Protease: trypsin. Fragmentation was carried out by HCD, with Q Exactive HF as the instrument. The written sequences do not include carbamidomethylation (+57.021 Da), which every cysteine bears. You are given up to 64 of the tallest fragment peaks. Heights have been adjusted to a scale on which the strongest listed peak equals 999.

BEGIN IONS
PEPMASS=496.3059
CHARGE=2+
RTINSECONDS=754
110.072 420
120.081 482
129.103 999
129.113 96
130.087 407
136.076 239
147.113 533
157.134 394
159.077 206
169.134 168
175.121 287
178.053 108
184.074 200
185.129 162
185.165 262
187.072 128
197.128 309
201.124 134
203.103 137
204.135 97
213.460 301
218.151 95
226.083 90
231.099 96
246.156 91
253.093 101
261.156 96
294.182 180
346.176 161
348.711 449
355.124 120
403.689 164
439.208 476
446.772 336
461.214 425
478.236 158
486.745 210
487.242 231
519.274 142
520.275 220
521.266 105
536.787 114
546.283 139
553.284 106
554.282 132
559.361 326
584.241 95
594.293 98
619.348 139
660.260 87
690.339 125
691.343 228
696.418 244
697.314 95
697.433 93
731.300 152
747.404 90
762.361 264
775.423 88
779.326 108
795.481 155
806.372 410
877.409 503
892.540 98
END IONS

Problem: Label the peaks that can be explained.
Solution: y6 2+ = 348.711 | imm(H) = 110.072 | y8 2+ = 446.772 | y5 = 559.361 | b2 = 197.128 | y1 = 175.121 | y6 = 696.418 | a2 = 169.134 | y7 = 795.481 | y8 = 892.540 | imm(R) = 129.113

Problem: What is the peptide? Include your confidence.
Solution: VPVHAVITR - confident